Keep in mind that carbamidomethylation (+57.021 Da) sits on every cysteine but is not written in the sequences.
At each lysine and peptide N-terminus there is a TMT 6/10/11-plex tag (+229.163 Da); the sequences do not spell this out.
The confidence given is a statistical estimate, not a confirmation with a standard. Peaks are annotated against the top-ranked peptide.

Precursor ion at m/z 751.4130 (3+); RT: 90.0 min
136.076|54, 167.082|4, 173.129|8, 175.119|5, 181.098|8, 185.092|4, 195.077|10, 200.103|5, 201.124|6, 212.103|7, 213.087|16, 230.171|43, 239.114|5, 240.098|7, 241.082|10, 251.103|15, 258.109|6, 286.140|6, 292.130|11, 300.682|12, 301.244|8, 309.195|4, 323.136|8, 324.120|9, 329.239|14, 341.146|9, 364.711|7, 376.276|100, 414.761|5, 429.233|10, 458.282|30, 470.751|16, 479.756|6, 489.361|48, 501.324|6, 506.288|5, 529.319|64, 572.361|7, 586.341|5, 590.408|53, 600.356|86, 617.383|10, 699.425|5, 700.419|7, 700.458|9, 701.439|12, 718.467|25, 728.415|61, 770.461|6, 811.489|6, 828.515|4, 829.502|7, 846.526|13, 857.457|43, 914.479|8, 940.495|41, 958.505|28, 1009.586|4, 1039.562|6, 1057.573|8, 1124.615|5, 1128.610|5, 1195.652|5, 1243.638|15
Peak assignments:
  376.276 y1
  600.356 b4
  529.319 b3
  728.415 b5
  136.076 imm Y
  590.408 y3
  489.361 y2
  230.171 tag ion
  857.457 b6
  940.495 b7-H2O
  458.282 b2
  958.505 b7
  718.467 y4
  1243.638 b10
  329.239 b1
  846.526 y5
  701.439 y4-NH3
  292.130 internal YQ
  700.458 y4-H2O
  301.244 a1
  1057.573 b8
  173.129 internal TV-CO
  700.419 a5
  572.361 a4
  829.502 y5-NH3
  240.098 internal QE-H2O
  501.324 a3
  286.140 internal VAD
  201.124 internal TV
  1039.562 b8-H2O
  258.109 internal QE
  1124.615 y7
  200.103 internal AQ
  1128.610 b9
  1195.652 y8
  414.761 y5-H2O 2+
  1009.586 y6
  828.515 y5-H2O
Possible identities:
1) VEAAQETVADYQQTIK - high
Modifications: only the fixed ones
Formula: C93[13C]8H164N22[15N]2O33
Theoretical neutral mass: 2251.2102 Da
Explained intensity: 81%
Backbone bonds with an ion: 15 of 15
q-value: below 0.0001
Taxon: Mus musculus
Observed mass: 2251.217 Da

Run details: The sample was obtained from Mus musculus. Sample conditions: material: spinal cord, Triton X-100 insoluble fraction; extract: 0.5% Triton X-100 insoluble fraction. The sample was digested using trypsin. The instrument was Orbitrap Fusion Lumos.